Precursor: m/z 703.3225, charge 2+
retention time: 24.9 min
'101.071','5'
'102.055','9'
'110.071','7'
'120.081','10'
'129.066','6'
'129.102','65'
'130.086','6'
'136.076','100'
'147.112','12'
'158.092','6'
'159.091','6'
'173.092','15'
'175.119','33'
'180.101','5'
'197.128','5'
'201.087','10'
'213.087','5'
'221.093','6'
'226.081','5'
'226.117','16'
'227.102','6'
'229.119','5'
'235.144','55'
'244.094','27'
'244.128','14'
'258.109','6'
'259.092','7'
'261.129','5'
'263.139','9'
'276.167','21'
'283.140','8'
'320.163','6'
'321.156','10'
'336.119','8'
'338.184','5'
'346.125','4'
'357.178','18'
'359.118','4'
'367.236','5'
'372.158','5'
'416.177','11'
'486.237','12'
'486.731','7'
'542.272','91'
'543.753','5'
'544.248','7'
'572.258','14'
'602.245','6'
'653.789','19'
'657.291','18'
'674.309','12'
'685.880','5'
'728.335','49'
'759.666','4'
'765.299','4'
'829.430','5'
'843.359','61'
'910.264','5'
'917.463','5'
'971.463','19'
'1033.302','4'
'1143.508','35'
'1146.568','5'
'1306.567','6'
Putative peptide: VYGDKDADGFYR
Confidence: very high
Modifications: none; Chemical formula: C63H88N16O21; Mass error: -0.4 ppm; Observed mass: 1404.630 Da
Assignments: 175.119 [y1], 338.184 [y2], 542.272 [y4], 657.291 [y5], 728.335 [y6], 843.359 [y7], 971.463 [y8], 486.237 [y8 2+], 543.753 [y9 2+], 1143.508 [y10], 572.258 [y10 2+], 1306.567 [y11], 653.789 [y11 2+], 263.139 [b2], 320.163 [b3], 158.092 [y1-NH3], 321.156 [y2-NH3], 235.144 [a2], 221.093 [int(YG)], 244.094 [int(ADG)], 244.128 [int(DK)], 336.119 [int(YGD)], 359.118 [int(DADG)], 416.177 [int(GDKD)], 120.081 [imm. F], 136.076 [imm. Y]

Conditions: Experimental condition: run type: standard. How were the ions fragmented? By HCD. The sample consists of synthetic peptides.